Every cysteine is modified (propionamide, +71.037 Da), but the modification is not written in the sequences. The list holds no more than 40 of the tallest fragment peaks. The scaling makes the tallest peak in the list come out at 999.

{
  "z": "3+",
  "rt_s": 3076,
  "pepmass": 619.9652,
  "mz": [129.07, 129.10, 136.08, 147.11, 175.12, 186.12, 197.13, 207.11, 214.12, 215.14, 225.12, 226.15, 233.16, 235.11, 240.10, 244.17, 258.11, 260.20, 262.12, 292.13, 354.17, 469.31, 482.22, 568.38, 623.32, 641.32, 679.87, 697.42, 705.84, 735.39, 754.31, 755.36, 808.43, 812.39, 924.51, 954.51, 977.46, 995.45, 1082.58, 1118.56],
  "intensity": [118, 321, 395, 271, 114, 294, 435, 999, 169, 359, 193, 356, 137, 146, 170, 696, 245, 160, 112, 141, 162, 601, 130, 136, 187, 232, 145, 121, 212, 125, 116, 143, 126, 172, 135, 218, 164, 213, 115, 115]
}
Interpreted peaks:
mz,ion
147.11,y1
260.20,y2
1118.56,y10
641.32,y11++
705.84,y12++
755.36,y13++
812.39,y14++
235.11,b2
129.10,y1-H2O
207.11,a2
136.08,imm. Y
Assignment: SFNVEYDDSQDKAVLK
Confidence: high, 90%
Not ruled out: n/a
Molecular formula: C81H124N20O30
Theoretical neutral mass: 1856.8792 Da
Mass error: -2.9 ppm
Bond coverage: 7 of 15
From protein: Carbonic anhydrase 2 (CA2, P00921)
Position in protein: 65-80
Organism: Bos taurus
Order not fixed by the main ion series: S1-F2, D7-V14

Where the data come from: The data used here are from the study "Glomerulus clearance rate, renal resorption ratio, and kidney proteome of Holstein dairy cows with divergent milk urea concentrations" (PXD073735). This one is from Bos taurus. Sample details: strain: German Holstein; material: kidney cortex and medulla; medium: total mixed ration, 15% crude protein. Digested with trypsin. Source instrument: Q Exactive HF.